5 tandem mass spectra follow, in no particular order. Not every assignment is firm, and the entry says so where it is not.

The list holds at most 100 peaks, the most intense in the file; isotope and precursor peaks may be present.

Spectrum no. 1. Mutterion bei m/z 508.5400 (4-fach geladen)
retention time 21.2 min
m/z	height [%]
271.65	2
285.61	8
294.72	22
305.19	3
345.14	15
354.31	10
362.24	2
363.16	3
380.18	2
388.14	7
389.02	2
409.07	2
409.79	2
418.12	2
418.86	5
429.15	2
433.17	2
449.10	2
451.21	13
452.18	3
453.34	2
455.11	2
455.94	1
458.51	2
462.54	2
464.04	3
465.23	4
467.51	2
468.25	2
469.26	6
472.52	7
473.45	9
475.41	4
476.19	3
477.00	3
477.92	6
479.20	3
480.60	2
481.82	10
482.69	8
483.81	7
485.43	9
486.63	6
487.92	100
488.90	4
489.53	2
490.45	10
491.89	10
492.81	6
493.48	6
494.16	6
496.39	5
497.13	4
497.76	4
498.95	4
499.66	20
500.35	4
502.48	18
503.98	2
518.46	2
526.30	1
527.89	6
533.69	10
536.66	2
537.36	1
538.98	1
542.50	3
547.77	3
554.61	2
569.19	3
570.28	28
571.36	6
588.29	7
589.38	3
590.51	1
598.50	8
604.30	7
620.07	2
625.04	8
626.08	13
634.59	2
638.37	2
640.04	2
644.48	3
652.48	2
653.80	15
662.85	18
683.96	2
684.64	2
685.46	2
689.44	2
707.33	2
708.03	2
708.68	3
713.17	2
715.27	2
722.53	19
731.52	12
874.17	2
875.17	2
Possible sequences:
1. K[+304.2071]HHEEEIVHHK[+304.2071] (likely)
2. [+304.2071]-KHHEEEIVHHK[+304.2071] (unlikely)
Same sequence; the site is what is uncertain.
Peaks accounted for, taking the likeliest candidate: 487.92 [y_9 3+], 570.28 [b_2], 294.72 [y_2 2+], 722.53 [b_9 2+ or y_9-H2O 2+], 662.85 [y_8 2+], 653.80 [b_8 2+ or y_8-H2O 2+], 451.21 [y_1], 731.52 [y_9 2+], 354.31 [b_3 2+], 533.69 [y_6 2+ or y_10 3+], 285.61 [b_2 2+], 588.29 [y_2], 452.18 [y_1 M+1], 589.38 [y_2 M+1]

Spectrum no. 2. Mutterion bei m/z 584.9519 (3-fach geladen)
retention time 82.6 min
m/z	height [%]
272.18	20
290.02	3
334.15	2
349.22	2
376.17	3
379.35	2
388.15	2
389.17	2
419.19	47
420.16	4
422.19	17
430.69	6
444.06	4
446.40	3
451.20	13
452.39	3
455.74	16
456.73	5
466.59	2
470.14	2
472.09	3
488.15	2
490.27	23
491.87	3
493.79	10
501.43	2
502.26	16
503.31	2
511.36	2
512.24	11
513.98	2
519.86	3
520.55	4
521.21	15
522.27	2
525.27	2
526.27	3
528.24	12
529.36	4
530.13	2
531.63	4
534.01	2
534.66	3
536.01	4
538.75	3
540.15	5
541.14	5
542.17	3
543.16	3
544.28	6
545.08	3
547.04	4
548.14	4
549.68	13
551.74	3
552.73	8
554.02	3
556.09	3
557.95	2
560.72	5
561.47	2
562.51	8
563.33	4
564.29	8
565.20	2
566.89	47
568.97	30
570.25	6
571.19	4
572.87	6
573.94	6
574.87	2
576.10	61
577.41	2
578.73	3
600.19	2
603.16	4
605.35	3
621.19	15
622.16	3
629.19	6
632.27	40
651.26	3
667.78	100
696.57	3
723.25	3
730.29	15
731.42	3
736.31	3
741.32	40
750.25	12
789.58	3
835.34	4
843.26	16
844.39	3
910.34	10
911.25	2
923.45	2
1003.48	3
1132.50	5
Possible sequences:
1. [+304.2071]-DFYLC[+57.0215]EMAFPR (confident)
PTMs: a TMTpro tag on the N-terminus and carbamidomethylation on C5 | Order not shown by the fragments: D1-Y3, P10-R11
Peaks accounted for: 667.78 [b_8 2+ or y_10 2+], 566.89 [b_6 2+], 419.19 [y_3], 632.27 [b_7 2+], 741.32 [b_9 2+], 490.27 [y_4], 272.18 [y_2], 422.19 [b_4 2+], 502.26 [b_5 2+], 843.26 [b_4], 455.74 [y_7 2+], 621.19 [y_5], 730.29 [b_3], 750.25 [y_6], 512.24 [y_8 2+], 910.34 [y_7], 1132.50 [b_6], 622.16 [y_5 M+1], 844.39 [b_4 M+1], 731.42 [b_3 M+1], 1003.48 [b_5], 911.25 [y_7 M+1]

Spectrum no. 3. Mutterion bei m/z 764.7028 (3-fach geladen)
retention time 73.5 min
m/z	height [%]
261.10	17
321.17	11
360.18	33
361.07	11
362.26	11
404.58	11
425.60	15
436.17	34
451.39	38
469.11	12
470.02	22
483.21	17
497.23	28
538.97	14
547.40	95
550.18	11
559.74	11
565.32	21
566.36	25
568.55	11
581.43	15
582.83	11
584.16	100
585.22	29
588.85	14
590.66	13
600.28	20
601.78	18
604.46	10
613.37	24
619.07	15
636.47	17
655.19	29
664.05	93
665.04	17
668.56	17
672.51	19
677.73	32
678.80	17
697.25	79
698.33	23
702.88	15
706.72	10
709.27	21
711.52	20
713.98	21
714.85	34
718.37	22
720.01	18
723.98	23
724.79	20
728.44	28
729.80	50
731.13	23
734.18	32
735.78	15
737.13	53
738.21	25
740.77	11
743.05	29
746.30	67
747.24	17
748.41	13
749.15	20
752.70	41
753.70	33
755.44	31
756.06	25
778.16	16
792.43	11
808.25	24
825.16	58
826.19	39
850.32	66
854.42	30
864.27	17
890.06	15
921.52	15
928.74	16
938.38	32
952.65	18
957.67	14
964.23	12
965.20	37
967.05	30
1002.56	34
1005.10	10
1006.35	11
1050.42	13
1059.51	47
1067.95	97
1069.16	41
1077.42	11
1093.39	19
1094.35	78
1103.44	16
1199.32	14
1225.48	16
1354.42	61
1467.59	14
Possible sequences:
1. [+304.2071]-MEGDLN[+0.9840]EMEIQLSHANR (confident)
PTMs: a TMTpro tag on the N-terminus and deamidation on N6 | Order not shown by the fragments: G3-D4
Peaks accounted for: 584.16 [y_5], 664.05 [y_11 2+], 697.25 [y_6], 1094.35 [b_7], 850.32 [b_5], 1354.42 [b_9], 825.16 [y_7], 737.13 [b_4], 1059.51 [b_16 2+], 826.19 [y_7 M+1], 965.20 [b_6], 1002.56 [b_15 2+], 436.17 [b_1], 360.18 [y_3], 938.38 [y_8], 677.73 [b_9 2+], 734.18 [b_10 2+], 967.05 [b_14 2+], 585.22 [y_5 M+1], 497.23 [y_4], 738.21 [b_4 M+1], 808.25 [y_7-NH3], 613.37 [b_8 2+], 698.33 [y_6 M+1], 565.32 [b_2], 709.27 [a_4], 864.27 [y_15 2+], 928.74 [y_16 2+], 778.16 [y_13 2+], 1225.48 [b_8], 1467.59 [b_10], 1050.42 [y_9-NH3 or b_16-H2O 2+], 361.07 [y_3 M+1]

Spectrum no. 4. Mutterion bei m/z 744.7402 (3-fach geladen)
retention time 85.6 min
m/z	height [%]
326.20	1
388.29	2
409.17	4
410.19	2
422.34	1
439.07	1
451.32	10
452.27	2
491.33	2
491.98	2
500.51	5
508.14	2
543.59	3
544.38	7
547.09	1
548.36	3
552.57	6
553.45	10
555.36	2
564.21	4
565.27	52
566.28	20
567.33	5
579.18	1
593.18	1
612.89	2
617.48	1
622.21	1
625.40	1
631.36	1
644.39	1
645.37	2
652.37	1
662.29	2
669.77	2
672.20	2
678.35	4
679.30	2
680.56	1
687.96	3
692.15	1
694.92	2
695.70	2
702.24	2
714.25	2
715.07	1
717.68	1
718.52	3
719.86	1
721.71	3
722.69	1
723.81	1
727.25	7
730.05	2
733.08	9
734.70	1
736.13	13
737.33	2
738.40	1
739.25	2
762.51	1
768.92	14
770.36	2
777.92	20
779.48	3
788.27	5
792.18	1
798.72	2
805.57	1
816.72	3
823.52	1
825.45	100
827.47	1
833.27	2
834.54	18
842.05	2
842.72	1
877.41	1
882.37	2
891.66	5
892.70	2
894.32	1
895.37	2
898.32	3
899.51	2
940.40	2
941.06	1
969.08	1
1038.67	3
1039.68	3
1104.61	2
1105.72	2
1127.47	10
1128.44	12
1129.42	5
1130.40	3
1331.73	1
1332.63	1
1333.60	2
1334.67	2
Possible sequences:
1. [+304.2071]-WMFETQPLDTINK[+304.2071] picked at isotope +1 (probable)
2. [+304.2071]-WMFETQ[+0.9840]PLDTINK[+304.2071] (unlikely)
A deamidated peptide is hard to tell from a heavier isotope of the unmodified one.
PTMs: a TMTpro tag on the N-terminus and a TMTpro tag on K13 | Order not shown by the fragments: M2-E4, T5-Q6, P7-D9
Peaks accounted for, taking the likeliest candidate: 565.27 [y_2], 566.28 [y_2 M+1], 1127.47 [b_6], 451.32 [y_1], 678.35 [y_3], 564.21 [b_6 2+], 548.36 [y_2-NH3], 898.32 [b_4], 779.48 [y_4], 555.36 [b_6-H2O 2+], 1333.60 [y_9], 1104.61 [y_7], 452.27 [y_1 M+1], 491.33 [b_1], 679.30 [y_3 M+1], 1334.67 [y_9 M+1]

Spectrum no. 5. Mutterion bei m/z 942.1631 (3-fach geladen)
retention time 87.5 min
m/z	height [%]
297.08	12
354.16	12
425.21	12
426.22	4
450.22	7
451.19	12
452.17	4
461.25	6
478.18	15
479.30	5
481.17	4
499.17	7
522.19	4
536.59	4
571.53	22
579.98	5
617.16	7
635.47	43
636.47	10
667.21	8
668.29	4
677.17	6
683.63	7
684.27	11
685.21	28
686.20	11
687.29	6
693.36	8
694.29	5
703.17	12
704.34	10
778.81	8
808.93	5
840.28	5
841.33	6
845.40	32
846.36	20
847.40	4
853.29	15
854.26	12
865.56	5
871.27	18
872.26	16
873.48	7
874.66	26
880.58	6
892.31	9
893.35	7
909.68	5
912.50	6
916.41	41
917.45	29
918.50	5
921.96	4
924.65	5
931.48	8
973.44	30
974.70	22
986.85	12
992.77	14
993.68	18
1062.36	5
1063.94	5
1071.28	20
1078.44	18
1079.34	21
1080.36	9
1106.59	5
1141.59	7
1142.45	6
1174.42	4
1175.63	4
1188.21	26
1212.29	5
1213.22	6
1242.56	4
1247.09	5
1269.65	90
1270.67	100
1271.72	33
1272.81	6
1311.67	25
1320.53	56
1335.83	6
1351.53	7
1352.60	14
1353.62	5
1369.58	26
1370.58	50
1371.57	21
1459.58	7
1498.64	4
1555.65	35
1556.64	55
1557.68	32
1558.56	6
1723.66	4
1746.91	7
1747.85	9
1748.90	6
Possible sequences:
1. [+304.2071]-GVSSPIAGPAQPPPWPQPAPWSQPA (probable)
PTMs: a TMTpro tag on the N-terminus | Order not shown by the fragments: G1-V2, S3-I6, P9-A10, P13-W15, P16-Q17, P18-A19, P20-W21, S22-A25
Peaks accounted for: 1269.65 [b_11], 916.41 [b_7], 1555.65 [y_14], 845.40 [b_6], 973.44 [b_8], 917.45 [b_7 M+1], 685.21 [y_6], 846.36 [b_6 M+1], 1078.44 [y_10], 853.29 [y_8], 297.08 [y_3-H2O], 986.85 [b_17 2+], 686.20 [y_6 M+1], 684.27 [b_12 2+], 667.21 [y_6-H2O], 1141.59 [b_10], 1746.91 [b_15], 461.25 [b_2], 1142.45 [b_10 M+1], 1212.29 [b_21 2+]

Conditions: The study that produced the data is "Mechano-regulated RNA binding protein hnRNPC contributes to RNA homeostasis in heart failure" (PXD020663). Sample from Homo sapiens. Digestion was done with trypsin. MS2 spectra: CID, acquired on Orbitrap Fusion Lumos. The fragment scans are low resolution (about ±0.5 m/z).